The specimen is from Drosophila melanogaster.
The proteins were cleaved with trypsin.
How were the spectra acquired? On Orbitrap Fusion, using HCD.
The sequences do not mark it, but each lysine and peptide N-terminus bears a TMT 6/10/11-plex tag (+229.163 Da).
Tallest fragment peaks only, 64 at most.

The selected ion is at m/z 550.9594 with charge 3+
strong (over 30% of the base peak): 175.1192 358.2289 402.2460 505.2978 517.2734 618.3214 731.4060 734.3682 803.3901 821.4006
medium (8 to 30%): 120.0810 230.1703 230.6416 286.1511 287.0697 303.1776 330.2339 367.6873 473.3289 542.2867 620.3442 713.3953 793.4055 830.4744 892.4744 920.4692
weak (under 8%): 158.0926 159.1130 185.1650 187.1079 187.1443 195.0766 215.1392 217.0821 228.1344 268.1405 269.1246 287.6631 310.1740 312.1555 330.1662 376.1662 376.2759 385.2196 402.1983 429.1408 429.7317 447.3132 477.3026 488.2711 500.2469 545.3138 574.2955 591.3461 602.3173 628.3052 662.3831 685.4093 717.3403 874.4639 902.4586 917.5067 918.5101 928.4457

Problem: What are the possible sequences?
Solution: QFNDSVLTDVQR (confidence 99%)

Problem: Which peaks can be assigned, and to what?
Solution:
175.1192  y1
303.1776  y2
402.2460  y3
517.2734  y4
618.3214  y5
731.4060  y6
830.4744  y7
917.5067  y8
358.2289  b1
505.2978  b2
734.3682  b4
821.4006  b5
920.4692  b6
158.0926  y1-NH3
286.1511  y2-NH3
385.2196  y3-NH3
500.2469  y4-NH3
713.3953  y6-H2O
488.2711  b2-NH3
602.3173  b3-NH3
717.3403  b4-NH3
803.3901  b5-H2O
902.4586  b6-H2O
330.2339  a1
477.3026  a2
591.3461  a3
793.4055  a5
892.4744  a6
159.1130  internal-SV-CO
187.1079  internal-SV
187.1443  internal-LT-CO
215.1392  internal-LT
217.0821  internal-TD
228.1344  internal-VQ
312.1555  internal-LTD-H2O
330.1662  internal-LTD
120.0810  imm(F)
230.1703  tag ion
918.5101  y8 M+1

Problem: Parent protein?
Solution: Muscle-specific protein 300 kDa (Msp300, M9MRD1), residues 7085 to 7096.

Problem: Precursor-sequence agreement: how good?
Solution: Calculation gives m/z 550.9598, hence an error of -0.7 ppm.